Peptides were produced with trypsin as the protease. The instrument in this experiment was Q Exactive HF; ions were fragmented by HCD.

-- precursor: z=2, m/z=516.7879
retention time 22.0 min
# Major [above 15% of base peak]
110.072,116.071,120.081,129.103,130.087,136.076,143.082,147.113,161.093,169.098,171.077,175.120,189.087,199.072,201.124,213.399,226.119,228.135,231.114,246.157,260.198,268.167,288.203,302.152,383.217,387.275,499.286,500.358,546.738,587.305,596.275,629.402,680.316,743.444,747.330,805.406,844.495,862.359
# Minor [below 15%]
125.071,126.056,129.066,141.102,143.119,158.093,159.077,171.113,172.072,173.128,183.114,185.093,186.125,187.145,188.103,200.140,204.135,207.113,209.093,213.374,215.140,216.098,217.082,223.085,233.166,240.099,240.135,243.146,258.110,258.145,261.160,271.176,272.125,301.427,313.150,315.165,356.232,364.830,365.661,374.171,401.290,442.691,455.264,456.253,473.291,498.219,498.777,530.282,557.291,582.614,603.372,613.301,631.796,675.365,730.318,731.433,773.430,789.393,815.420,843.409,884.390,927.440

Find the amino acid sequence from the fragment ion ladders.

Since the precursor at m/z 516.7879 has charge 2+, its neutral mass is 1031.561 Da.

y ladder (C-terminus first), start = water + proton (19.018):
y1 175.120: +156.102 = R
y2 288.203: +113.083 = L/I
y3 387.275: +99.072 = V
y4 500.358: +113.083 = L/I
y5 629.402: +129.044 = E
y6 743.444: +114.042 = N
y7 844.495: +101.051 = T
Taking the last y ion from MH+ leaves 188.07 = a gap consistent with G + M, or S + T

That gives <gap 188.07>TNELVLR; these steps do not settle the rest. Leu and Ile weigh the same, so both are written L.

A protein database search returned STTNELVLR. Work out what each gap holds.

188.07 = ST (calculated 188.080)
Peptide mass: 1031.561 Da (calculated).

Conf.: 99%
Peak annotations:
175.120,y1
288.203,y2
387.275,y3
500.358,y4
629.402,y5
743.444,y6
844.495,y7
189.087,b2
158.093,y1-NH3
271.176,y2-NH3
171.077,b2-H2O
272.125,b3-H2O
161.093,a2